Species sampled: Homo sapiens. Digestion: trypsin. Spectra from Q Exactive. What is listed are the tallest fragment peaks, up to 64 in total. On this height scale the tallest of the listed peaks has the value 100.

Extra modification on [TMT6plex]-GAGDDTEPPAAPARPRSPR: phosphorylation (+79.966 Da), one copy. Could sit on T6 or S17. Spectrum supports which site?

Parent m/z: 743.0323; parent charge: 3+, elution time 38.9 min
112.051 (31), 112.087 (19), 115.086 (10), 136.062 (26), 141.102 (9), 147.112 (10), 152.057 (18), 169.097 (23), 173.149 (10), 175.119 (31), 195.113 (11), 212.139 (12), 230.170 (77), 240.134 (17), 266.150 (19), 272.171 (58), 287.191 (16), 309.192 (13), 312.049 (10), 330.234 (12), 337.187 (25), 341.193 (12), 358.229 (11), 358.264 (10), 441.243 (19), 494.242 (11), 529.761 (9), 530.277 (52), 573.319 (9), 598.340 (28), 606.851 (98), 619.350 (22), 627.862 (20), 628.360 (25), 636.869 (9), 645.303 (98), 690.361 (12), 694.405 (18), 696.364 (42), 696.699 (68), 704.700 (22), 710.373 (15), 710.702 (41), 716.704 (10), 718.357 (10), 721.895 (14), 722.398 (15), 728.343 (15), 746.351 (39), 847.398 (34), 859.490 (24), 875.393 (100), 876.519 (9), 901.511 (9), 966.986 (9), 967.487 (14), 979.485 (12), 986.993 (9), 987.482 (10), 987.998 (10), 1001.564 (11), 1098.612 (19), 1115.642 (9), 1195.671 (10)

Looking at b6 at 746.351 and b7 at 875.393, the match is with S17, not with T6. [TMT6plex]-GAGDDTEPPAAPARPRS[Phospho]PR, modified at S17.

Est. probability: 99%
Peak labels: 112.087 [imm(R-NH3)]; 175.119 [y1]; 230.170 [cleaved tag]; 240.134 [PAA internal]; 266.150 [PPA internal]; 272.171 [y2]; 287.191 [b1]; 330.234 [a2]; 337.187 [PPAA internal]; 341.193 [y3-H3PO4]; 358.229 [b2]; 530.277 [b4]; 627.862 [y12-H3PO4++]; 628.360 [y12-H3PO4++ isotope]; 645.303 [b5]; 710.373 [p-H3PO4+++]; 718.357 [a6]; 728.343 [b6-H2O]; 746.351 [b6]; 847.398 [a7]; 875.393 [b7]